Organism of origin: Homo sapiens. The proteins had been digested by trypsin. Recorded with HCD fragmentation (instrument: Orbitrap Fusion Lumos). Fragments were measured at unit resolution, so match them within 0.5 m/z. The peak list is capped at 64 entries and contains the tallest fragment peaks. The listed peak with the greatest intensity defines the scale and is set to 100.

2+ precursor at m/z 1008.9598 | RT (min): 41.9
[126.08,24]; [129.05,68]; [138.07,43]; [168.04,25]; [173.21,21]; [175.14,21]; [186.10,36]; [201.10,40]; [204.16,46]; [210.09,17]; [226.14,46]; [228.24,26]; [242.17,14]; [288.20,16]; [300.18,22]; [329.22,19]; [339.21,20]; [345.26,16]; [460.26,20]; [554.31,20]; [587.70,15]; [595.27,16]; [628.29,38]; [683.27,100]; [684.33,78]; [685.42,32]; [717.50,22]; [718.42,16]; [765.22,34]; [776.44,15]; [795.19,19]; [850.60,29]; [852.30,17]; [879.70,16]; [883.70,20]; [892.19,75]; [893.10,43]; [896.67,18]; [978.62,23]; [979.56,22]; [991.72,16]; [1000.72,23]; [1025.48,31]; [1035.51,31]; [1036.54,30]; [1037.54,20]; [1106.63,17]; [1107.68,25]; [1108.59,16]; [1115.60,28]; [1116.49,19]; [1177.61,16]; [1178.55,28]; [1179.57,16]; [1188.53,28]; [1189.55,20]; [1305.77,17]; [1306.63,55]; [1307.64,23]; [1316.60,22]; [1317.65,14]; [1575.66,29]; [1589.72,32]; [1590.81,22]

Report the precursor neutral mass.
2015.905 Da, obtained as 2 × (m/z − 1.00728).

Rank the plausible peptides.
MCPQLQQYEMHGPEGLR (almost certain, 99%)

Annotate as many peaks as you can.
- y1, 175.14
- y2, 288.20
- y3, 345.26
- y6, 628.29
- y7, 765.22
- y8, 896.67
- y9, 1025.48
- y10, 1188.53
- y11, 1316.60
- y15^2, 892.19
- b4, 460.26
- y5-17, 554.31
- b6-18, 683.27
- y10 13C, 1189.55
- y11 13C, 1317.65

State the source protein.
Alpha-2-macroglobulin (A2M, P01023), residues 688 to 704.

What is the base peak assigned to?
Peak at m/z 683.27, assigned b6-18: the first 6 residues (MCPQLQ), charge 1+ after loss of water.

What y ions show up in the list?
y1, y2, y3, y6, y7, y8, y9, y10, y11 and y15.

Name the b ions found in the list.
b4.